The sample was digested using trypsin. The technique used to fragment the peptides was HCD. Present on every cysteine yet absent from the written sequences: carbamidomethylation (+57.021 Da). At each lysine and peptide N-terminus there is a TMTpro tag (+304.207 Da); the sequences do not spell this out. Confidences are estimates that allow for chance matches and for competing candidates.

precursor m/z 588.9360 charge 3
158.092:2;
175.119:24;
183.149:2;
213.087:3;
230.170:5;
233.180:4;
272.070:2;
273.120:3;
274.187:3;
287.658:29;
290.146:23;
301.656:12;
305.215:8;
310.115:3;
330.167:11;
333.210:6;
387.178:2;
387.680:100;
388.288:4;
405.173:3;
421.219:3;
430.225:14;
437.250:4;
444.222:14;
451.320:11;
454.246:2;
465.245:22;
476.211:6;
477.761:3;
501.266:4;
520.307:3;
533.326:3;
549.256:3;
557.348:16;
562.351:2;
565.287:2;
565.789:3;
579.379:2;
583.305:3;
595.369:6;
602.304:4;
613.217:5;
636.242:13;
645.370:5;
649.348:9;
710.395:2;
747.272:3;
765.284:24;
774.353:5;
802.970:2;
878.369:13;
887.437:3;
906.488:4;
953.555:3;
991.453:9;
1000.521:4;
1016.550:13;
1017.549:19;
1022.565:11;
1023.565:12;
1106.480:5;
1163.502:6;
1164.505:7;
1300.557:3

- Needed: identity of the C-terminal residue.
  Arginine, symbol R.

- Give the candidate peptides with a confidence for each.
  #1 CHGDLLECADDR [high, 99%]

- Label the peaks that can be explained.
  y1-NH3	158.092
y1	175.119
y2-NH3	273.120
y2	290.146
b2++	301.656
intact tag	305.215
y5-NH3++	310.115
b3++	330.167
b4++	387.680
y3	405.173
a1	437.250
b5++	444.222
b1	465.245
y4	476.211
b7++	565.287
b2	602.304
y5	636.242
y6-H2O	747.272
y6	765.284
b4	774.353
y7	878.369
b5	887.437
y8	991.453
b6	1000.521
y9	1106.480
y10	1163.502
y10 M+1	1164.505
y11	1300.557

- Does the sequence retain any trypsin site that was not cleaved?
  It has none.

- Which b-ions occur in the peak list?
  b1, b2, b3, b4, b5, b6 and b7.

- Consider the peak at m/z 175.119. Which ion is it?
  m/z 175.119 is y1: the last residue (R), charge 1+.

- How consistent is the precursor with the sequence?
  The theoretical m/z is 588.9370, which gives an error of -1.7 ppm.